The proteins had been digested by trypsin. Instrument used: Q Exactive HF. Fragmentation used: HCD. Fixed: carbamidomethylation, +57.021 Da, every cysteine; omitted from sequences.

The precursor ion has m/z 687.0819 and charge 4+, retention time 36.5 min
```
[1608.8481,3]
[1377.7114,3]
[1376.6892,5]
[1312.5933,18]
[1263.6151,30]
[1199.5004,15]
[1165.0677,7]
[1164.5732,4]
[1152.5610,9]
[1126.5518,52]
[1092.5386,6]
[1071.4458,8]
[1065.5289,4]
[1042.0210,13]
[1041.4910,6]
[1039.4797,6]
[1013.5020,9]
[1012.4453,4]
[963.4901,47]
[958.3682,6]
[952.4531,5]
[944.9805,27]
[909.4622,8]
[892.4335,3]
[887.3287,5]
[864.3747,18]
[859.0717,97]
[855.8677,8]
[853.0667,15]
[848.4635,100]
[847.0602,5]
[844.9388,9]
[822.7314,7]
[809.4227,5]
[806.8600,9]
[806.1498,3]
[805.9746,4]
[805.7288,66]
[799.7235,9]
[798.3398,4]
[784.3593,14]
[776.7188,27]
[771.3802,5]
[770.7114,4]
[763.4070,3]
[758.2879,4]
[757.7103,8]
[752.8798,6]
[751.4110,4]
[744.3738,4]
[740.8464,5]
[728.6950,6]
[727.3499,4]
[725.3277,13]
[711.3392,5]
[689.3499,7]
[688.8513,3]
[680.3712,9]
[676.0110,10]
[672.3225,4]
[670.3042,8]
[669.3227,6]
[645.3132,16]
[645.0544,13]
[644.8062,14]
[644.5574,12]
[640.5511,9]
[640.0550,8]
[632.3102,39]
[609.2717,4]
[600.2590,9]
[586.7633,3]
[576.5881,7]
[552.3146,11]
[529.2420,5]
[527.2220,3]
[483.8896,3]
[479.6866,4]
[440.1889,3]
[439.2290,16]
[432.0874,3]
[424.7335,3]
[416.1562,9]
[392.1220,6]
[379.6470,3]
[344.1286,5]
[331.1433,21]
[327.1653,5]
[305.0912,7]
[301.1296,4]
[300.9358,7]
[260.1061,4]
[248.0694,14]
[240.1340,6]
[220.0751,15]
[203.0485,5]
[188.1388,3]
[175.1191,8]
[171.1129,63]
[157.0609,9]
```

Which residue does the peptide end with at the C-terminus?
It is arginine (R).

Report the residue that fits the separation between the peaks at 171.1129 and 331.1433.
Subtraction gives 160.0304, which matches the residue mass of cysteine (C) with carbamidomethylation (160.0306).

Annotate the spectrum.
- y1 +R, 175.1191
- y3 +TY, 439.2290
- y4 +I, 552.3146
- y5 +Q, 680.3712
- y6 +A, 751.4110
- y7 +P, 848.4635
- y7(2+), 424.7335
- y8 +D, 963.4901
- y9 +Y, 1126.5518
- y10 +H, 1263.6151
- y10(2+), 632.3102
- y11 +I, 1376.6892
- y11(2+), 688.8513
- y12(2+) +Q, 752.8798
- y13(2+) +L, 809.4227
- y14(2+) +A, 844.9388
- y15(2+) +E, 909.4622
- y16(2+) +A, 944.9805
- y17(2+) +H, 1013.5020
- y17(3+), 676.0110
- y18(2+) +G, 1042.0210
- y19(2+) +T, 1092.5386
- y19(3+), 728.6950
- y20(3+) +S, 757.7103
- y21(2+) +G, 1164.5732
- y21(3+), 776.7188
- y22(3+) +S, 805.7288
- y23(3+) +C, 859.0717
- y23(4+), 644.5574
- y24(4+) +V, 669.3227
- b2 +AV, 171.1129
- b3 +C, 331.1433
- y12-NH3(2+), 744.3738
- int CS-CO, 220.0751
- int CS, 248.0694
- int VC, 260.1061
- int HY, 301.1296
- int CSG, 305.0912
- int CSGS, 392.1220
- int HYD, 416.1562
- int IHYD, 529.2420
- y23(4+) iso1, 644.8062
- y23(4+) iso2, 645.0544
- y21(2+) iso1, 1165.0677

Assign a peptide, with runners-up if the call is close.
AVCSGSTGHAEALQIHYDPAQITYR (near certain)